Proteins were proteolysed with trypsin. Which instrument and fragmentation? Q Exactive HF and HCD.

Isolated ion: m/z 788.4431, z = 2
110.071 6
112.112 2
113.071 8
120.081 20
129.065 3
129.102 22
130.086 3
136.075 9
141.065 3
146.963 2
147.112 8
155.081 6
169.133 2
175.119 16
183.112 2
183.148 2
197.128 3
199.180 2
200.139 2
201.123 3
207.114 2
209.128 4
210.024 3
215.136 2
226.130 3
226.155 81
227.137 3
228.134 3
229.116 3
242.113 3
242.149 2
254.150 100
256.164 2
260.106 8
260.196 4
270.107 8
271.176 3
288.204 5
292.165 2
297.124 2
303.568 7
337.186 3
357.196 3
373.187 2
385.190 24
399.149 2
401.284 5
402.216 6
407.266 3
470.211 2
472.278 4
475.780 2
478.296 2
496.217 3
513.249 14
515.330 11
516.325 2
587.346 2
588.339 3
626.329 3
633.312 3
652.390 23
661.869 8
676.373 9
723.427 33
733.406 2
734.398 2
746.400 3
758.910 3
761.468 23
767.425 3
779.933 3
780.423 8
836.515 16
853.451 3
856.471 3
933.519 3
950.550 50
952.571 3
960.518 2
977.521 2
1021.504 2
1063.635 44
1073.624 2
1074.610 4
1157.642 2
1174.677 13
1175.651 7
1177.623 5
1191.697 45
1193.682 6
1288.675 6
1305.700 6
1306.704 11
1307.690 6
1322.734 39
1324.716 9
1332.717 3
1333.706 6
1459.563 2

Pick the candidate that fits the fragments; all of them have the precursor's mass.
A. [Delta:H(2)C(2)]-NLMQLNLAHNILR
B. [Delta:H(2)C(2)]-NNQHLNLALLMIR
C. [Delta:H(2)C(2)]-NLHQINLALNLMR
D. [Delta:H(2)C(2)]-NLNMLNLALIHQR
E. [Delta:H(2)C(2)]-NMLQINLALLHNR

Which one? A, [Delta:H(2)C(2)]-NLMQLNLAHNILR. Ion types: b and y; matched: 20 for A, 6 for B, 7 for C, 5 for D and 13 for E.

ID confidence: 90%
Ion assignments: 110.071: imm(H); 113.071: a1; 141.065: b1; 175.119: y1; 200.139: internal-LN-CO; 226.155: a2; 228.134: internal-LN; 242.149: internal-QL; 254.150: b2; 260.106: internal-MQ; 271.176: y2-NH3; 288.204: y2; 357.196: a3; 373.187: internal-LMQ; 385.190: b3; 401.284: y3; 475.780: y8^2; 496.217: b4-NH3; 513.249: b4; 515.330: y4; 626.329: b5; 652.390: y5; 661.869: y11^2; 723.427: y6; 779.933: p-NH3^2; 836.515: y7; 853.451: b7; 933.519: y8-NH3; 950.550: y8; 1063.635: y9; 1174.677: y10-NH3; 1191.697: y10; 1288.675: b11; 1305.700: y11-NH3; 1322.734: y11